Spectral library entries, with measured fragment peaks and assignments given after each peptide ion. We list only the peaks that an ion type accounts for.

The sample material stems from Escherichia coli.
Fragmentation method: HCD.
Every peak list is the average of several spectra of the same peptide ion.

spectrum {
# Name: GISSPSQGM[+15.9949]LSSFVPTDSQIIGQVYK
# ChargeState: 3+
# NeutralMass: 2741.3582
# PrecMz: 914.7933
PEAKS
197.128|5 VP internal
199.108|11 PT internal
240.134|5 b3-18
258.145|6 b3
285.155|4 GQV internal
296.124|6 PTD-18 internal
299.171|4 IGQ internal
310.176|21 y2
313.150|6 PSQ internal
314.134|17 PTD internal
327.166|11 b4-18
401.166|7 PTDS internal
409.244|9 y3
529.225|19 PTDSQ internal
537.303|4 y4
594.324|41 y5
642.309|17 PTDSQI internal
674.858|16 y12^2
707.408|35 y6
820.493|17 y7
948.548|5 y8
1035.587|12 y9
1150.610|13 y10
1251.655|10 y11
1330.697|7 y12-18
1331.694|8 y12-17
1348.710|100 y12
1447.778|3 y13
}
Estimated confidence: confident